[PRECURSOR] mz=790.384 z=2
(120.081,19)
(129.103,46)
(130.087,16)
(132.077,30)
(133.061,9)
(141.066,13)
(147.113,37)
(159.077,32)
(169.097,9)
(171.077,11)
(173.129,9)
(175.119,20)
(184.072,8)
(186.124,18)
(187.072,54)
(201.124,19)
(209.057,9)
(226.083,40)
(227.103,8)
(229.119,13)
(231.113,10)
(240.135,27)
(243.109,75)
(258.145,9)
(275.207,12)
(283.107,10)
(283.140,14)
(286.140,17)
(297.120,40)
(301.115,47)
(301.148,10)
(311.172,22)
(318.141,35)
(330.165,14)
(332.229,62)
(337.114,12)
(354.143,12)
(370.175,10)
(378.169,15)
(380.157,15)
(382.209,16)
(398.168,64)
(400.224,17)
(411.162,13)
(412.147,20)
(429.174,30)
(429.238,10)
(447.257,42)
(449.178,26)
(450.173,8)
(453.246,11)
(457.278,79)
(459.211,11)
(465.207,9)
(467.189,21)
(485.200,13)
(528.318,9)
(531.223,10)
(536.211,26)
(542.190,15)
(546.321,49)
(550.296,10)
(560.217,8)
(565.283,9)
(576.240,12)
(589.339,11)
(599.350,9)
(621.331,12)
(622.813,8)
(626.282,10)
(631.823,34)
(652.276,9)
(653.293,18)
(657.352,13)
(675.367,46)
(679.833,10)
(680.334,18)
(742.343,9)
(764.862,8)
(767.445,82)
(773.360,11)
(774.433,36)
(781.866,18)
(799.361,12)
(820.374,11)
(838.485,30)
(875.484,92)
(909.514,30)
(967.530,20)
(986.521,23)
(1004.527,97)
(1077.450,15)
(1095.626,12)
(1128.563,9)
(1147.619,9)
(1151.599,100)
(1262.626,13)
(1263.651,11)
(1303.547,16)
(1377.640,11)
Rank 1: GENQFETVEVDGKK
Conf.: firm
Chemical formula: C67H106N18O26 | Calculated monoisotopic mass: 1578.7526 Da | Bond coverage: 12 of 13 | Observed mass: 1578.753 Da
Interpreted peaks: 1151.60 = y10; 1004.53 = y9; 875.48 = y8; 243.11 = internal NQ; 332.23 = y3; 187.07 = b2; 546.32 = y5; 301.12 = b3; 129.10 = y1-H2O; 675.37 = y6; 447.26 = y4; 147.11 = y1; 774.43 = y7; 631.82 = y11-NH3^2; 159.08 = a2; 429.17 = b4; 986.52 = y9-H2O; 412.15 = b4-NH3; 120.08 = imm(F); 201.12 = internal TV; 781.87 = parent-NH3^2; 186.12 = internal GK; 130.09 = y1-NH3; 378.17 = internal FET; 330.17 = internal ETV; 1262.63 = y11-NH3; 229.12 = internal VE; 657.35 = y6-H2O; 411.16 = b4-H2O; 275.21 = y2; 576.24 = b5; 459.21 = internal ETVE; 301.15 = internal DGK; 429.24 = internal TVEV; 283.11 = b3-H2O; 528.32 = y5-H2O; 173.13 = internal TV-CO

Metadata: Protein cleavage by trypsin. Acquired with HCD fragmentation.